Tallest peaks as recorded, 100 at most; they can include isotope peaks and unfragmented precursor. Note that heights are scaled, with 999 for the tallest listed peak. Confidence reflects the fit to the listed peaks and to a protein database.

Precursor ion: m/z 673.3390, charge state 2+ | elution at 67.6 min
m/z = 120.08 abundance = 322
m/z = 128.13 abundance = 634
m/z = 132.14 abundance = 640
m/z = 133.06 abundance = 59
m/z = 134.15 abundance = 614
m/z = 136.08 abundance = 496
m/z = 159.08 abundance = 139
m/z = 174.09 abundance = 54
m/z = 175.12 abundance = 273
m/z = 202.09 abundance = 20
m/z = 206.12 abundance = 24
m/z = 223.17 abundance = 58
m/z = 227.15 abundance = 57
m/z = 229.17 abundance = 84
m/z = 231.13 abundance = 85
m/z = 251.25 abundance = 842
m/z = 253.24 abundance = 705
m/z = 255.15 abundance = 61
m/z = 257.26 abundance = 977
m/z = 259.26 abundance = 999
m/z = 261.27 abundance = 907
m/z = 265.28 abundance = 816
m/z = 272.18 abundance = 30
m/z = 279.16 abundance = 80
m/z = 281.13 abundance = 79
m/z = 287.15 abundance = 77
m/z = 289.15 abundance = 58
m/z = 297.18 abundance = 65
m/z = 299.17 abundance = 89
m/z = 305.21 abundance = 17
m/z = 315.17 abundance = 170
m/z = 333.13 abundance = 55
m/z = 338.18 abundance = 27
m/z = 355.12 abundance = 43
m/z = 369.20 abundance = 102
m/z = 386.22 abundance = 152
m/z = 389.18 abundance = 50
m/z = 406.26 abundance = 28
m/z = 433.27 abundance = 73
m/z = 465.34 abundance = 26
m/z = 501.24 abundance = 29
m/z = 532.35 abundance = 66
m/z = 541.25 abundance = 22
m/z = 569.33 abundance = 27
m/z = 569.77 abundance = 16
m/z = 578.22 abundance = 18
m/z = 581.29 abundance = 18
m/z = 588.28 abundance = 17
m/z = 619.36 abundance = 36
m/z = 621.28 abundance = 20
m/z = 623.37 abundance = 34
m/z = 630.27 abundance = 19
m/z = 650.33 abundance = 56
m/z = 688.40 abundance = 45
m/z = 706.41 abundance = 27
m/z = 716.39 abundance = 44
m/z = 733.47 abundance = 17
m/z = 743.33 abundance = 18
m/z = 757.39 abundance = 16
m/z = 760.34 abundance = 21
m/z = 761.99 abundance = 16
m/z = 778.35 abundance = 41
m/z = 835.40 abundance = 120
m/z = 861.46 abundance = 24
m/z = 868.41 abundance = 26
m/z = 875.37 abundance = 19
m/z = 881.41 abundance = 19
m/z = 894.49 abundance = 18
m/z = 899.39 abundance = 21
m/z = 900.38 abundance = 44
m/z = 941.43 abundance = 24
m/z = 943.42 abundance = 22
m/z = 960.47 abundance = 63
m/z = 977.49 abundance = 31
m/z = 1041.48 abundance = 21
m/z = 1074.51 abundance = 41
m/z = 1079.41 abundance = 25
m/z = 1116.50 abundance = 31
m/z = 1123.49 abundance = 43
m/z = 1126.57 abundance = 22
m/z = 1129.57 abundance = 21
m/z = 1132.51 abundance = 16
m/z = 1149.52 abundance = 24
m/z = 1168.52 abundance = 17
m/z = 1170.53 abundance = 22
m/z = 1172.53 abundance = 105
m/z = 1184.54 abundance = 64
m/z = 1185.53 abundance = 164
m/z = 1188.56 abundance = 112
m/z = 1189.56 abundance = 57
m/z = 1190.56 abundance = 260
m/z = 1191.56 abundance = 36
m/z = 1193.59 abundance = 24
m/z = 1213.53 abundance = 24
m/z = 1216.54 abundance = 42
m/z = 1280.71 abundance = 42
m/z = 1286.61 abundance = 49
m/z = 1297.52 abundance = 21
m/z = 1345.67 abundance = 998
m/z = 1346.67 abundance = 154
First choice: (tmtpro)-TYFEDNPR (prob. 0.90)
Molecular formula: C54[13C]7H89N13[15N]2O19; Monoisotopic mass: 1344.6635 Da; Mass error: -0.0 ppm; Share of listed intensity explained: 35%; Bonds covered: 7 of 7; Neutral mass: 1344.663 Da
Peak labels:
y1+: 175.12
y2+: 272.18
y3+: 386.22
y4+: 501.24
y6++: 389.18
b1+: 406.26
b2+: 569.33
b3+: 716.39
b5+: 960.47
b6+: 1074.51
y2-NH3+: 255.15
a3+: 688.40
precursor+: 1345.67
immonium F: 120.08
immonium Y: 136.08
cleaved tag: 305.21
reporter: 128.13
reporter: 132.14
reporter: 134.15
precursor+ 13C: 1346.67

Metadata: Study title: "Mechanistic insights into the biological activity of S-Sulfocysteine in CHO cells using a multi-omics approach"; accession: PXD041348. Sample: Cricetulus griseus. Conditions of this sample: run type: fraction series; strain: CHO-K1 GS; material: cells; extract: tryptic peptides, high pH reversed-phase fraction; fraction: fraction 1. Peptides were generated by digestion with trypsin. Instrument used: timsTOF Pro.